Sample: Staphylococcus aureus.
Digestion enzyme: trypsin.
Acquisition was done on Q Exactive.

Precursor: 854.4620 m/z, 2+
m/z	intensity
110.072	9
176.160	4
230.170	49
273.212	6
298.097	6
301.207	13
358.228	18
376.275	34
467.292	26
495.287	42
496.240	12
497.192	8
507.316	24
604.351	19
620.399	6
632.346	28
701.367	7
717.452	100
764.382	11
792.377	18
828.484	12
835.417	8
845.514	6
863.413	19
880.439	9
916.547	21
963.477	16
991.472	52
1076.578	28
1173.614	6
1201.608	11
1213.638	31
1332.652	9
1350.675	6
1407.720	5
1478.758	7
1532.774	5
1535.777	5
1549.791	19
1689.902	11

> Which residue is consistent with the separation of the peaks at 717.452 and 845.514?
Subtraction gives 128.062, which matches the residue mass of glutamine (Q) (128.059).

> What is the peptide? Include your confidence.
(tmt)-AGHHC(cam)AQPLMK(tmt)
Confidence: 0.99

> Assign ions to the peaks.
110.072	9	immonium H
176.160	4	?
230.170	49	intact tag
273.212	6	a1
298.097	6	internal HC(cam)
301.207	13	b1
358.228	18	b2
376.275	34	y1
467.292	26	a3
495.287	42	b3
496.240	12	b7^2
497.192	8	internal HC(cam)AQ
507.316	24	y2
604.351	19	a4
620.399	6	y3
632.346	28	b4
701.367	7	?
717.452	100	y4
764.382	11	a5
792.377	18	b5
828.484	12	y5-NH3
835.417	8	a6
845.514	6	y5
863.413	19	b6
880.439	9	?
916.547	21	y6
963.477	16	a7
991.472	52	b7
1076.578	28	y7
1173.614	6	a9
1201.608	11	b9
1213.638	31	y8
1332.652	9	b10
1350.675	6	?
1407.720	5	y10
1478.758	7	?
1532.774	5	?
1535.777	5	?
1549.791	19	?
1689.902	11	?

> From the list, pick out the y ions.
y1, y2, y3, y4, y5, y6, y7, y8 and y10.